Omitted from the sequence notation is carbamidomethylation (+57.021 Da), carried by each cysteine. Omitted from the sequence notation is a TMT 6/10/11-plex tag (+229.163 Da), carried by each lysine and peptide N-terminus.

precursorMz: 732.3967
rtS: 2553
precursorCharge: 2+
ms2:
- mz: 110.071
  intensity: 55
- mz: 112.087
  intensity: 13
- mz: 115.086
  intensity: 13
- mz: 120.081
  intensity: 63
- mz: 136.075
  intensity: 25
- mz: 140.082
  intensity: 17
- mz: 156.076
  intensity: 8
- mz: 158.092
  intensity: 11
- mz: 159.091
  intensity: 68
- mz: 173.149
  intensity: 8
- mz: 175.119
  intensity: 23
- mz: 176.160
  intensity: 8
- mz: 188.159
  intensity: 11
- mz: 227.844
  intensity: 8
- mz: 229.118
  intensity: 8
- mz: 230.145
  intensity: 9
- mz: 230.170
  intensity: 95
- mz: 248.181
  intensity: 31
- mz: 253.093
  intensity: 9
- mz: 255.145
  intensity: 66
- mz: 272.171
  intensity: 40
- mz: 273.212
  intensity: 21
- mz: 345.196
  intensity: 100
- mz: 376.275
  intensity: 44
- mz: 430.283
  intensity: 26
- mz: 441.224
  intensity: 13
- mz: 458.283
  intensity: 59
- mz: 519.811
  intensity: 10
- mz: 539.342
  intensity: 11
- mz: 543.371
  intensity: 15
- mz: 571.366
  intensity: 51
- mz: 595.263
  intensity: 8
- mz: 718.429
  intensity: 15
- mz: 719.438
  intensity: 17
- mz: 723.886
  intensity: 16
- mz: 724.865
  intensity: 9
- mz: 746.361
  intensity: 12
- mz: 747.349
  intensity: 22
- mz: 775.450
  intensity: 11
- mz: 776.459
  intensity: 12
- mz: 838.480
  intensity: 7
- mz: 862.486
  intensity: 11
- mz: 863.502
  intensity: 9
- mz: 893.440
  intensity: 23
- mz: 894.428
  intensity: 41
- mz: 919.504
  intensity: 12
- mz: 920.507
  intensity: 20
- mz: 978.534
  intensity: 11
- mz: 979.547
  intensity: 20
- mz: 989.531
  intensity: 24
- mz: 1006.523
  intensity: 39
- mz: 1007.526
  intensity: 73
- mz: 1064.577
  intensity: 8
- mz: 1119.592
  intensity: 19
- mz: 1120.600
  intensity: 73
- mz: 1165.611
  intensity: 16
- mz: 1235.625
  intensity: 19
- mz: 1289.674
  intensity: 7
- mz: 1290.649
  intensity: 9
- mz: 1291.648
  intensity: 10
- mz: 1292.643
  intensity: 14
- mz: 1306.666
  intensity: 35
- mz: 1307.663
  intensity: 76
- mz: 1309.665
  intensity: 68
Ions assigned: [(345.196, "b(1)"), (230.170, "tag ion"), (159.091, "imm. W"), (255.145, "y(2)-NH3"), (120.081, "imm. F"), (458.283, "b(2)"), (571.366, "b(3)"), (272.171, "y(2)"), (1006.523, "b(8)"), (430.283, "a(2)"), (175.119, "y(1)"), (893.440, "y(8)"), (1119.592, "y(10)"), (723.886, "parent-NH3 2+"), (718.429, "b(4)"), (543.371, "a(3)"), (112.087, "imm. R-NH3"), (441.224, "y(3)-NH3"), (746.361, "y(7)"), (919.504, "b(7)"), (775.450, "b(5)"), (862.486, "b(6)"), (158.092, "y(1)-NH3"), (1289.674, "b(10)")]
Match: DLLFGSGSWPR 0.99
Elemental formula: C65[13C]4H103N16[15N]O18
Bond coverage: 10 of 10
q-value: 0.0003
Protein's organism: Homo sapiens
Precursor neutral mass: 1462.779 Da
Residues the ladder does not order: none

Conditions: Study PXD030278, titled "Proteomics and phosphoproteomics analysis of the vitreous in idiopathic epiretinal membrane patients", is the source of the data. Source species: Homo sapiens. The proteins were cleaved with trypsin. Instrument and fragmentation method: Orbitrap Exploris 480, HCD.